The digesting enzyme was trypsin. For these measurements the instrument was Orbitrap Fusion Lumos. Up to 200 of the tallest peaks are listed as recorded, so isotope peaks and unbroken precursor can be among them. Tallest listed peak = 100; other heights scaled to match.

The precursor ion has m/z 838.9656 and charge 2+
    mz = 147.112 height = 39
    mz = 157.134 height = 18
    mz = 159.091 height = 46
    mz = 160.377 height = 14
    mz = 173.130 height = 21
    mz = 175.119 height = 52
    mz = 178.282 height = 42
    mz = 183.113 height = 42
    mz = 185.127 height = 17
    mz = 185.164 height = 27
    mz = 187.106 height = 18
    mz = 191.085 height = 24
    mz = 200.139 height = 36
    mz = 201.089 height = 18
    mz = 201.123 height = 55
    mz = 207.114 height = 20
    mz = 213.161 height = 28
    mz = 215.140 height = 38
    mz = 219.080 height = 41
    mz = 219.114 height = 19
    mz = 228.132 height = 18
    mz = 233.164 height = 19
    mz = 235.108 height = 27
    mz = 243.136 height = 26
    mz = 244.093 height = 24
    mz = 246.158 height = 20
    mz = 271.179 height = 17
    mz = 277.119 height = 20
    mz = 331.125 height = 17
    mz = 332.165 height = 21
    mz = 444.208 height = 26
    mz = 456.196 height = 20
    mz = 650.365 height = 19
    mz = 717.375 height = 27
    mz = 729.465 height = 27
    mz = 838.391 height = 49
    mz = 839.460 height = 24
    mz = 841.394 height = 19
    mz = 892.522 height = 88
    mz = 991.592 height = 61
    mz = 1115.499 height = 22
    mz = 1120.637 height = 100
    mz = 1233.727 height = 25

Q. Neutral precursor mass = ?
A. That works out to 1675.917 Da: (m/z − 1.00728) × 2.

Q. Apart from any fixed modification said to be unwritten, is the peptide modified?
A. None to report.

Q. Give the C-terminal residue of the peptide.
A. R (arginine).

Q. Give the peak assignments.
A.
- 173.130: a2
- 175.119: y1
- 183.113: b2-18
- 200.139: int. KA
- 201.123: b2
- 215.140: int. IE-28
- 243.136: int. IE
- 244.093: int. GAD
- 246.158: y2
- 331.125: int. SGAD
- 444.208: b5
- 729.465: y6
- 892.522: y7
- 991.592: y8
- 1120.637: y9
- 1233.727: y10

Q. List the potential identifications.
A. LSGADIEVYLLEKAR
Assignment confidence: 0.99

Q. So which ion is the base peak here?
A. Peak m/z 1120.637 -> y9: the last 9 residues (EVYLLEKAR), charge 1+.

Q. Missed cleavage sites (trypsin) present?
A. Cleavage was missed after K13, for a total of 1.